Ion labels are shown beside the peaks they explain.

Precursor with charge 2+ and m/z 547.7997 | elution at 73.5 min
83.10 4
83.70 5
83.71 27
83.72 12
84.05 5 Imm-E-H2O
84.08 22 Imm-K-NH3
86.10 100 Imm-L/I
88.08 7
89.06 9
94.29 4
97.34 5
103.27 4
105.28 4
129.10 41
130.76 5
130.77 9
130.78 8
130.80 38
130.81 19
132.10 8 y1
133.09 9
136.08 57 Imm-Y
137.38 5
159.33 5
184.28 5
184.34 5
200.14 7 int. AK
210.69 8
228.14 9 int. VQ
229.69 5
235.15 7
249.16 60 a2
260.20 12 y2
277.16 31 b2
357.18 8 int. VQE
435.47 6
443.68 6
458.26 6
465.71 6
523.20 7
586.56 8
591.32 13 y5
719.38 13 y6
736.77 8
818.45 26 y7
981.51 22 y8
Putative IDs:
1. IYVQEMAKL - 95%
Modified residues: none
Elemental formula: C50H83N11O14S
Calculated monoisotopic mass: 1093.5842 Da
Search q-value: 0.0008
Residues whose order the peaks leave open: E5-A7

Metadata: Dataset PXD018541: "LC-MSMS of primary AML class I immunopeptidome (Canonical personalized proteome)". The biological source of the sample is Homo sapiens. Recorded for this sample: material: leukemic blasts; clinical group: acute myeloid leukemia; extract: MHC class I peptides. No enzymatic digestion preceded the measurement of these peptides. The measurements were made on Q Exactive HF.